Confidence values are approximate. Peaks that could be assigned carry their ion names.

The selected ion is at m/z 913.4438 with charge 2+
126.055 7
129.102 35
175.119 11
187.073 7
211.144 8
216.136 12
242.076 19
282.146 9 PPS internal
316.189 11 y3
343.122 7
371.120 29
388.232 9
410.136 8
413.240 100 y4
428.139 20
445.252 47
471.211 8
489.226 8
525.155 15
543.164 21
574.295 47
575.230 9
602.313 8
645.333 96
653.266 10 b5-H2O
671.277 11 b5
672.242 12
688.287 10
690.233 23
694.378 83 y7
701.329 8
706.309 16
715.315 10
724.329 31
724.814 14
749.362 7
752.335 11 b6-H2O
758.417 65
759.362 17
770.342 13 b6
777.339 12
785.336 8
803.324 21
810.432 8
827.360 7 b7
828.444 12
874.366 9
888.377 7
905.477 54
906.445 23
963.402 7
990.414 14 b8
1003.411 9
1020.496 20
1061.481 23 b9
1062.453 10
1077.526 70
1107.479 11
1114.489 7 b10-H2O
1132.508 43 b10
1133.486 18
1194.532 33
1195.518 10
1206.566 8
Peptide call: EHFQEVGYAAPPSPPLS, confident
Modified residues: none; Calculated mass: 1824.8683 Da; Mass error: +2.6 ppm; Share of listed intensity explained: 26%; Cleavages seen: 8 of 16; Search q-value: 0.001; Protein's organism: Homo sapiens; Stretches of unproven order: E1-E5, P11-S13, P15-S17

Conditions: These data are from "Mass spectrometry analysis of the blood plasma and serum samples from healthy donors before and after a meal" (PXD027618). The sample was prepared from Homo sapiens. Recorded for this sample: material: blood serum; clinical group: healthy; extract: endogenous peptides (below 10 kDa ultrafiltrate, C18 desalted). Digestion: none; peptides measured without protease treatment. Measurements were performed with Q Exactive HF as the instrument.